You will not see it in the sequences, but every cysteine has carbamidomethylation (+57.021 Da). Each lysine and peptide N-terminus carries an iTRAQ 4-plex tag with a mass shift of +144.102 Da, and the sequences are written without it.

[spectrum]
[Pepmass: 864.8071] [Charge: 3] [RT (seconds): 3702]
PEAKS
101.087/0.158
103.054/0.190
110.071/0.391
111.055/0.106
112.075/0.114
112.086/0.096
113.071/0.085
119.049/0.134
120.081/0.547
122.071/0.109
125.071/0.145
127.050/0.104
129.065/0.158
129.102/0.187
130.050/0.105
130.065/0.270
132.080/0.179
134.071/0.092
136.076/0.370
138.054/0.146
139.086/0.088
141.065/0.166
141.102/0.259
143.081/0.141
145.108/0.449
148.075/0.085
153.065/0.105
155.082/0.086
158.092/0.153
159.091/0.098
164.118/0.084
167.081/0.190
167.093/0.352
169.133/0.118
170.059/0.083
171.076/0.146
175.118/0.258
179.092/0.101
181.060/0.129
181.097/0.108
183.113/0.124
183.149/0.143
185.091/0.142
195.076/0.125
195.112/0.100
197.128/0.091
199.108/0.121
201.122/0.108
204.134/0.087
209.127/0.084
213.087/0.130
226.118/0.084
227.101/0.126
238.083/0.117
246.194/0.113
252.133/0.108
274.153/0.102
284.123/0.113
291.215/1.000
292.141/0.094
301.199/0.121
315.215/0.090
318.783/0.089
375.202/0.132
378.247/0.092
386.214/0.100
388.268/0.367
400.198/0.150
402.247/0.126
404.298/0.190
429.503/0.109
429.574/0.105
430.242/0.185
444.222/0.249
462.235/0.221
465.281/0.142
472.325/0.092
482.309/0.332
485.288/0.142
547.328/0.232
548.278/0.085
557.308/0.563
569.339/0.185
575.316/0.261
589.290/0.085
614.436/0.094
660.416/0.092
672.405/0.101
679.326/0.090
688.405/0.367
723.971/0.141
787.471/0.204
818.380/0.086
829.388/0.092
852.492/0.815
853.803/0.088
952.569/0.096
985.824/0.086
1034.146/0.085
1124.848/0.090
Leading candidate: ETSLIVTIQGSGSSHVPSVSPPIR
Match confidence: strong, 90%
Mods: only the fixed ones | Chemical formula: C110[13C]3H190N31[15N]O37 | Calculated mass: 2591.4041 Da | Matched intensity: 29% | Cleavages seen: 10 of 23 | Protein's organism: Homo sapiens
Fragment assignments:
  110.071 Imm-H
  112.086 Imm-R-NH3
  145.108 tag ion
  158.092 y1-NH3+
  175.118 y1+
  274.153 b1+
  375.202 b2+
  444.222 b3-H2O+
  462.235 b3+
  465.281 y4-NH3+
  482.309 y4+
  557.308 b4-H2O+
  569.339 y5+
  575.316 b4+
  688.405 b5+
  787.471 b6+
  852.492 y8+

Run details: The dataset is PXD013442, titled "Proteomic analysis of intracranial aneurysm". The biological material was derived from Homo sapiens. The study examines the proteomic basis of intracranial aneurysm formation, rupture and subsequent cerebral vasospasm. Pooled brain vessel tissue and serum from three patient subgroups with intracranial aneurysm and a control group without cerebrovascular disorder were compared by iTRAQ labelling, with each run holding all four groups. Experimental condition: material: brain vessel tissue; groups in itraq mix: control and three intracranial aneurysm subgroups (pooled). Peptides were produced with trypsin as the protease. The instrument was LTQ Orbitrap, and the fragmentation method was HCD.